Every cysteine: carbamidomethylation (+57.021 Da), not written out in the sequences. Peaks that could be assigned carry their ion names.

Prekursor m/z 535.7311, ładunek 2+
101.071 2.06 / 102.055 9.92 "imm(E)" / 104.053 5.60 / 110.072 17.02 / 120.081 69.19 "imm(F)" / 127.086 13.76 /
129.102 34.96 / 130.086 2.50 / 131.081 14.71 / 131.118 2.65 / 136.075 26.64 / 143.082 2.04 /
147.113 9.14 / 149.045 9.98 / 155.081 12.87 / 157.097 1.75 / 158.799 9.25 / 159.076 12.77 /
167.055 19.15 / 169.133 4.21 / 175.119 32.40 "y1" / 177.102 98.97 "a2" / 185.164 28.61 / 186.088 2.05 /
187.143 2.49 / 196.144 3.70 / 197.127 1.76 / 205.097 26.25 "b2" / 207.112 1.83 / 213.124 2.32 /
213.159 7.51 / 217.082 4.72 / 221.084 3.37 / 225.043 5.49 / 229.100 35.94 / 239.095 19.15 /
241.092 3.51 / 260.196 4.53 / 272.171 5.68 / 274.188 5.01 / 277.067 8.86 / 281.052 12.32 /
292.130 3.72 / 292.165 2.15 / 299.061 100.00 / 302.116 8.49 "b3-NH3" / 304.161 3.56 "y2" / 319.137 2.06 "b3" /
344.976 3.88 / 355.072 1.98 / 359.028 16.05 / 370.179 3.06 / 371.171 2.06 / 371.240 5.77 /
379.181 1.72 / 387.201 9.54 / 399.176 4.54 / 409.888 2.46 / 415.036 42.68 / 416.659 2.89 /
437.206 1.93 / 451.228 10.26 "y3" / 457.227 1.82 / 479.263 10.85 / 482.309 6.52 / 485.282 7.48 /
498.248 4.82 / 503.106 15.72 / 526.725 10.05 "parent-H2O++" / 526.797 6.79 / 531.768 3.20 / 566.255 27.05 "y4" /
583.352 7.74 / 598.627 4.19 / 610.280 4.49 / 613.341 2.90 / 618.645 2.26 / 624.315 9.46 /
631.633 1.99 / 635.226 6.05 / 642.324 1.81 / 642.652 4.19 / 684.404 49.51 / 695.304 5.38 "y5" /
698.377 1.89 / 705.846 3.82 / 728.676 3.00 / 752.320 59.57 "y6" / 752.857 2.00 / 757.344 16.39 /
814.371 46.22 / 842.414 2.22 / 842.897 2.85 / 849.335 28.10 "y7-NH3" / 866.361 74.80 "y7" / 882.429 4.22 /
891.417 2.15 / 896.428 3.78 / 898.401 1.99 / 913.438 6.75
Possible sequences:
#1 GFNGEDFER (prob. 0.99)
Mods: none | Monoisotopic mass: 1069.4465 Da | Bonds covered: 7 of 8 | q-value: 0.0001 | Neutral mass: 1069.448 Da | Order not shown by the fragments: G1-F2

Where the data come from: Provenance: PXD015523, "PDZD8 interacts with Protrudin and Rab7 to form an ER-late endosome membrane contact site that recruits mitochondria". The sample comes from Homo sapiens. Experimental condition: strain: HCT116; material: cells; treatment: DSP crosslinking; extract: immunoprecipitation, on-bead tryptic digest. Peptides were produced with trypsin as the protease. MS used: Q Exactive Plus. Fragment m/z values are singly charged equivalents where a charge could be assigned, and as recorded otherwise.